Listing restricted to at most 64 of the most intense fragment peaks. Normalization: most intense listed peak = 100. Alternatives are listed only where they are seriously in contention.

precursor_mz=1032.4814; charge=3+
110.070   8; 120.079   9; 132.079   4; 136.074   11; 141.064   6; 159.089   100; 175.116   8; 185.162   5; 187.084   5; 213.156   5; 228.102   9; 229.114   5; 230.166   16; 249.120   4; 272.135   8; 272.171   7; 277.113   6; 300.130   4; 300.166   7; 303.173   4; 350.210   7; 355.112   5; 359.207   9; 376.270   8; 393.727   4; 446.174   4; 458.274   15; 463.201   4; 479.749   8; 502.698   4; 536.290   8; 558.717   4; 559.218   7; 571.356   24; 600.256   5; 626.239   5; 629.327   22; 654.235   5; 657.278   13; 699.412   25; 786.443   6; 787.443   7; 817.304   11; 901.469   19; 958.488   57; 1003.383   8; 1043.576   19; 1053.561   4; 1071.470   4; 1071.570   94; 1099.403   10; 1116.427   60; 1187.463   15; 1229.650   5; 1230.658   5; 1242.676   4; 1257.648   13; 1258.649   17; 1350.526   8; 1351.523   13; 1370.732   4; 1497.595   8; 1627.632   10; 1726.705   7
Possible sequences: {"(+229.16)-EVIQSDGLWLVEFYAP(+15.99)WC(+57.02)GHC(+57.02)QR": "50%", "(+229.16)-EVIQSDGLWLVEFYAPW(+15.99)C(+57.02)GHC(+57.02)QR": "40%"}
Same sequence; the site is what is uncertain.
Protein match: Protein disulfide-isomerase A6 (Pdia6, Q922R8); Precursor neutral mass: 3094.422 Da
Annotation, taking the likeliest candidate: 175.116 -> y(1), 303.173 -> y(2), 463.201 -> y(3), 600.256 -> y(4), 657.278 -> y(5), 817.304 -> y(6), 1003.383 -> y(7), 1116.427 -> y(8), 558.717 -> y(8)++, 1187.463 -> y(9), 1350.526 -> y(10), 1497.595 -> y(11), 359.207 -> b(1), 458.274 -> b(2), 571.356 -> b(3), 699.412 -> b(4), 786.443 -> b(5), 901.469 -> b(6), 958.488 -> b(7), 1071.570 -> b(8), 1257.648 -> b(9), 1370.732 -> b(10), 446.174 -> y(3)-NH3, 1099.403 -> y(8)-NH3, 1053.561 -> b(8)-H2O, 1043.576 -> a(8), 1229.650 -> a(9), 185.162 -> VI-CO internal, 213.156 -> VI internal, 229.114 -> VE internal, 249.120 -> EF-CO internal, 272.135 -> P(+15.99)W-CO internal, 272.171 -> LW-CO internal, 277.113 -> EF internal, 300.130 -> P(+15.99)W internal, 300.166 -> LW internal, 355.112 -> C(+57.02)GH internal, 654.235 -> P(+15.99)WC(+57.02)GH internal, 110.070 -> Imm-H, 120.079 -> Imm-F, 136.074 -> Imm-Y, 159.089 -> Imm-W, 230.166 -> tag ion, 1230.658 -> a(9) iso1, 1258.649 -> b(9) iso1, 1351.523 -> y(10) iso1

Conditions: Sample: Mus musculus. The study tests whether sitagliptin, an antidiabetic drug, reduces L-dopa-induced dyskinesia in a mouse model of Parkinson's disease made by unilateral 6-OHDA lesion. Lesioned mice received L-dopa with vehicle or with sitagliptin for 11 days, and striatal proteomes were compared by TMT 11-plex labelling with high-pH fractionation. Conditions of this sample: run type: fraction series; material: striatum; mixed conditions: vehicle + L-dopa and sitagliptin + L-dopa; fraction: fraction 11. Proteolysis was carried out with trypsin. Instrument: Orbitrap Exploris 240; fragmentation: HCD.